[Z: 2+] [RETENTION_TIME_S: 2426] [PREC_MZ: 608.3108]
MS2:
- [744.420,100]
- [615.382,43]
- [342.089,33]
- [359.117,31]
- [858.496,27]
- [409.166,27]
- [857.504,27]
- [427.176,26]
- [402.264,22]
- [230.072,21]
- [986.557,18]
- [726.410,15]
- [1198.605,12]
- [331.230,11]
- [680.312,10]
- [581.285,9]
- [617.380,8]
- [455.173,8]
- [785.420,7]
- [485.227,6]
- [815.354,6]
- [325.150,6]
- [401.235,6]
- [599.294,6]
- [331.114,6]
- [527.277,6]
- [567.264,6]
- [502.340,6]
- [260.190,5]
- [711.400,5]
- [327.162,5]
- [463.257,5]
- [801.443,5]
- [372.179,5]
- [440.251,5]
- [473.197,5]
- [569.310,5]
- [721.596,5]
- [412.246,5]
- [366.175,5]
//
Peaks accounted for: 260.19: y2 +LK, 331.23: y3 +A, 402.26: y4 +A, 615.38: y6 +NV, 744.42: y7 +E, 857.50: y8 +L, 986.56: y9 +E, 230.07: b2 +DN, 359.12: b3 +E, 726.41: y7-H2O, 342.09: b3-NH3, 455.17: b4-NH3, 599.29: precursor-H2O 2+
Best hit: DNELENVAALK 0.99
Modifications: none
Formula: C51H86N14O20
Theoretical neutral mass: 1214.6143 Da
Precursor error: -5.9 ppm
Explained intensity: 59%
Backbone bonds with an ion: 7 of 10
Observed mass: 1214.607 Da

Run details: Proteins were proteolysed with trypsin.